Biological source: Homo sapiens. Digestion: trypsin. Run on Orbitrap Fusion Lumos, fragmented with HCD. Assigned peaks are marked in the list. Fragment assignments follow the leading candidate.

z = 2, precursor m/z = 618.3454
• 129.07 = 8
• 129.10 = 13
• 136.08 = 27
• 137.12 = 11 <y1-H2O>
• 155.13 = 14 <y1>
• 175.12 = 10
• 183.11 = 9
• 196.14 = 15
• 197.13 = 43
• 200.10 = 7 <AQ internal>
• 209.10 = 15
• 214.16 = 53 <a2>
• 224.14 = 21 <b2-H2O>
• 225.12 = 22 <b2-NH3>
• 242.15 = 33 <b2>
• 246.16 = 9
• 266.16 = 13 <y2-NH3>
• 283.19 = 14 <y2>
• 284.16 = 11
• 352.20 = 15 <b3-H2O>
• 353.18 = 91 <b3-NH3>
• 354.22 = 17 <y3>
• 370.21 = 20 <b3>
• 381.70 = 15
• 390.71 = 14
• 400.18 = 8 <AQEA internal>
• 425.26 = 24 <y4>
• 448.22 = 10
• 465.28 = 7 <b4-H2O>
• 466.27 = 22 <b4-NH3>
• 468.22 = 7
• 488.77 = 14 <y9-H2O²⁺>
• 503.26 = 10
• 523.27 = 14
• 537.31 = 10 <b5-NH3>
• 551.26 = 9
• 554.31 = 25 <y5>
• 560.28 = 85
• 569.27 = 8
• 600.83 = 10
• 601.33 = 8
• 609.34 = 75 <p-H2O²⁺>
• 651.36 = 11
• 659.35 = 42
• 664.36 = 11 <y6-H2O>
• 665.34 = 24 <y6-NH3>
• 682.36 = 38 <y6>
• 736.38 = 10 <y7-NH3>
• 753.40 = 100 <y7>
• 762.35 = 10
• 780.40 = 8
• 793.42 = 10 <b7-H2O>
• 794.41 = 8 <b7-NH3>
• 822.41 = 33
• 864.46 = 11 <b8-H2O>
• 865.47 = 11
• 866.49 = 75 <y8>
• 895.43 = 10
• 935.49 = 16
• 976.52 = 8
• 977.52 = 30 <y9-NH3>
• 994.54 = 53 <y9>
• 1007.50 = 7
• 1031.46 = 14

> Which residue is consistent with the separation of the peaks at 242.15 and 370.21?
A difference of 128.06 is observed; it matches glutamine (Q), residue mass 128.06.

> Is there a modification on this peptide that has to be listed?
Yes, report a heavy SILAC label on K11.

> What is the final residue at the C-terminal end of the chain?
Lysine, i.e. K.

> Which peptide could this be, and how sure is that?
QLQLAQEAAQK(+8), 99%

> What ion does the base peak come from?
The peak at m/z 753.40 comes from y7, that is, the last 7 residues (AQEAAQK), charge 1+.

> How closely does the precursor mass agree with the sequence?
The calculated value is m/z 618.3453, and the resulting error is +0.1 ppm.